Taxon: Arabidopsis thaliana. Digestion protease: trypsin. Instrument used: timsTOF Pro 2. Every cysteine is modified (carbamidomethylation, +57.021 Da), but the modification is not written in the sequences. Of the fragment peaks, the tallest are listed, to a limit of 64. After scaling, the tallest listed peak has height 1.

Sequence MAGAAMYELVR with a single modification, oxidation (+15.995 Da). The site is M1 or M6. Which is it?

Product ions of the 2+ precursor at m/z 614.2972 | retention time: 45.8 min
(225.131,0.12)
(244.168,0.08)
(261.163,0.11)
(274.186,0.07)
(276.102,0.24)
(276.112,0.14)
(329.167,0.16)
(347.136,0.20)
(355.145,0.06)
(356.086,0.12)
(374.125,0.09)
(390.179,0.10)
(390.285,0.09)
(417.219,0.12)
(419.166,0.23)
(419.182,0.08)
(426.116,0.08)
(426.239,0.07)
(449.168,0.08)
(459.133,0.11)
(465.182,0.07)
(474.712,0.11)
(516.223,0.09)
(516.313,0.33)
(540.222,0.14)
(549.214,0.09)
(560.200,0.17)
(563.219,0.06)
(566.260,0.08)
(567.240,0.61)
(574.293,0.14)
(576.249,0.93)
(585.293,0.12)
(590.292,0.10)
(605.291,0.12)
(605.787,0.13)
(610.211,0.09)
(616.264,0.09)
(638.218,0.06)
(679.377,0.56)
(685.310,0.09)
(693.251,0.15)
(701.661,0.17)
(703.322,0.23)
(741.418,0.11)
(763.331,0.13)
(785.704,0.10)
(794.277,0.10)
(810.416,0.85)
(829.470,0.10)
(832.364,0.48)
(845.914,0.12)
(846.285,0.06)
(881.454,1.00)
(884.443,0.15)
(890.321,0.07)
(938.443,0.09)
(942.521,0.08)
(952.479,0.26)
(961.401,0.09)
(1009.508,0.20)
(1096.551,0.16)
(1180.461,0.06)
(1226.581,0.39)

Looking at y6 at 810.416, y7 at 881.454 and y8 at 952.479, the match is with M1, not with M6. It sits on M1: M[Oxidation]AGAAMYELVR.

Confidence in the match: secure, 99%
Assignments: y7 = 881.45, y6 = 810.42, y5 = 679.38, y4 = 516.31, y8 = 952.48, b3 = 276.10, b4 = 347.14, y9 = 1009.51, prec-NH3++ = 605.79, prec-H2O++ = 605.29, b6 = 549.21, y2 = 274.19